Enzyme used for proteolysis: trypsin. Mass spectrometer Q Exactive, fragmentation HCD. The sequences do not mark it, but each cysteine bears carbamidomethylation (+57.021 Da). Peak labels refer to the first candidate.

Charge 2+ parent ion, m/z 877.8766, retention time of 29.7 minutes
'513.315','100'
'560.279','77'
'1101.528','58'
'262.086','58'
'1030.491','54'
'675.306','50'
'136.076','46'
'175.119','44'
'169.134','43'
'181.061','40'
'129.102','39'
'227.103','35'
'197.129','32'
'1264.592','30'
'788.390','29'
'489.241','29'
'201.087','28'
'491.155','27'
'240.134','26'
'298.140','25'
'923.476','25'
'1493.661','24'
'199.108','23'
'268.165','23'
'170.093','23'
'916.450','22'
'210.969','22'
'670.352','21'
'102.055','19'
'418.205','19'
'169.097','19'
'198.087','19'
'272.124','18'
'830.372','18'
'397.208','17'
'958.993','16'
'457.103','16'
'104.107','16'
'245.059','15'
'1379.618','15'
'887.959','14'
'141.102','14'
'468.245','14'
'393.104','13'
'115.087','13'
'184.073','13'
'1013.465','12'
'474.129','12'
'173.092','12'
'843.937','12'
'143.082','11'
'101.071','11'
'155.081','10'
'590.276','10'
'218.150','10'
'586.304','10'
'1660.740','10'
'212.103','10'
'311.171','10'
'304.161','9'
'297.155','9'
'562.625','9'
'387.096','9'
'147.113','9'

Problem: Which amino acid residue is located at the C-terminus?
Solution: That is arginine (R).

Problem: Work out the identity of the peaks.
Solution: [(560.279, "y5"), (1101.528, "y10"), (262.086, "b2"), (1030.491, "y9"), (675.306, "y6"), (136.076, "imm Y"), (175.119, "y1"), (1264.592, "y11"), (788.390, "y7"), (489.241, "y4"), (491.155, "b4"), (1493.661, "y13"), (916.450, "y8"), (102.055, "imm E"), (418.205, "y3"), (198.087, "b2-CH4SO"), (245.059, "b2-NH3"), (1379.618, "y12"), (115.087, "internal AA-CO"), (1013.465, "y9-NH3"), (474.129, "b4-NH3"), (143.082, "internal AA"), (101.071, "imm Q"), (304.161, "y2")]

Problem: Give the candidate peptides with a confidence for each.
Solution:
1. NM(ox)NDYANQLDAANER: 99%

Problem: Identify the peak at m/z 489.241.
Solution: The ion y4 gives the peak at m/z 489.241; it corresponds to the last 4 residues (ANER), charge 1+.

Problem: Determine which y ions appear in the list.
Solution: y1, y2, y3, y4, y5, y6, y7, y8, y9, y10, y11, y12 and y13.

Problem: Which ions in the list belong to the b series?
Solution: b2 and b4.

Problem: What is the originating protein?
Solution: Uncharacterized protein (BOX15_Mlig010720g2, A0A267EM05), residues 78 to 92; the same sequence is also encoded elsewhere (other genes: 3).